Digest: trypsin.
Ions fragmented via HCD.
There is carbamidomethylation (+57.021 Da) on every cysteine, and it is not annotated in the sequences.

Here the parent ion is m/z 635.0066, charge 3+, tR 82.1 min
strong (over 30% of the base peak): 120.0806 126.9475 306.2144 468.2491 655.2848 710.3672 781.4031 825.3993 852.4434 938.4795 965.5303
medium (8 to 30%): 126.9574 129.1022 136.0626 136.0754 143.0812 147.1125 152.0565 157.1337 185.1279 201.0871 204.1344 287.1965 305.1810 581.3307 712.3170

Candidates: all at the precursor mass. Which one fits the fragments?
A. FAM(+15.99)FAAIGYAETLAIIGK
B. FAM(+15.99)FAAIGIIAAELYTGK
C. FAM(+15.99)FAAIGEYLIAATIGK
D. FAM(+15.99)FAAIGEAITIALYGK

Choose B, FAM(+15.99)FAAIGIIAAELYTGK. Matches (b and y ions) = 4 for A, 12 for B, 4 for C and 4 for D.

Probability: 99%
Peak labels: F immonium = 120.0806 | y1-H2O = 129.1022 | Y immonium = 136.0754 | int AA = 143.0812 | y1 = 147.1125 | int AI-CO = 157.1337 | int AI = 185.1279 | int AE = 201.0871 | y2 = 204.1344 | y3 = 305.1810 | y4 = 468.2491 | y5 = 581.3307 | b6 = 655.2848 | y6 = 710.3672 | y7 = 781.4031 | b8 = 825.3993 | y8 = 852.4434 | b9 = 938.4795 | y9 = 965.5303